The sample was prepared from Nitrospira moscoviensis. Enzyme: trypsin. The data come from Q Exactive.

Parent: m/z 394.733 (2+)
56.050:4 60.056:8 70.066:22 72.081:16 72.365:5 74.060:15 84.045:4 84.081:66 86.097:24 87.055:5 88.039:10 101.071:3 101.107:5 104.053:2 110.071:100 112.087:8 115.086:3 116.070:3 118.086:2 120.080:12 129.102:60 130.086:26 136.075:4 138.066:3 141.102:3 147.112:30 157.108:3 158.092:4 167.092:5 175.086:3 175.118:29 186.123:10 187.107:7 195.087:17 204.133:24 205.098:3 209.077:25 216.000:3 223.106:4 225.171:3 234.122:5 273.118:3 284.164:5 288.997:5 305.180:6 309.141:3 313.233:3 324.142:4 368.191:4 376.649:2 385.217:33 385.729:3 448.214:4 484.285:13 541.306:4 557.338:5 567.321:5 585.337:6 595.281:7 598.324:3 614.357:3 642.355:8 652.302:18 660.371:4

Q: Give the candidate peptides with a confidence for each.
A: RLDVTGK
Posterior probability: 99%
Alternative assignments: -

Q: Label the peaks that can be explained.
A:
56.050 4 unknown
60.056 8 unknown
70.066 22 unknown
72.081 16 imm V
72.365 5 unknown
74.060 15 imm T
84.045 4 unknown
84.081 66 imm K-NH3
86.097 24 imm L/I
87.055 5 unknown
88.039 10 imm D
101.071 3 unknown
101.107 5 imm K
104.053 2 unknown
110.071 100 unknown
112.087 8 imm R-NH3
115.086 3 unknown
116.070 3 unknown
118.086 2 unknown
120.080 12 unknown
129.102 60 y1-H2O
130.086 26 y1-NH3
136.075 4 unknown
138.066 3 unknown
141.102 3 unknown
147.112 30 y1
157.108 3 unknown
158.092 4 unknown
167.092 5 unknown
175.086 3 unknown
175.118 29 unknown
186.123 10 y2-H2O
187.107 7 y2-NH3
195.087 17 unknown
204.133 24 y2
205.098 3 unknown
209.077 25 unknown
216.000 3 unknown
223.106 4 unknown
225.171 3 unknown
234.122 5 unknown
273.118 3 unknown
284.164 5 b5-H2O 2+
288.997 5 unknown
305.180 6 y3
309.141 3 unknown
313.233 3 unknown
324.142 4 unknown
368.191 4 b3-NH3
376.649 2 unknown
385.217 33 b3
385.729 3 prec-H2O 2+
448.214 4 unknown
484.285 13 b4
541.306 4 unknown
557.338 5 a5
567.321 5 b5-H2O
585.337 6 b5
595.281 7 unknown
598.324 3 unknown
614.357 3 a6
642.355 8 b6
652.302 18 unknown
660.371 4 unknown

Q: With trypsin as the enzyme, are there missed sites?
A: 1, located after R1.

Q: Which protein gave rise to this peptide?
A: Spore protein YkvP/CgeB glycosyl transferase-like domain-containing protein (NITMOv2_3517, A0A0K2GGE9), residues 191 to 197.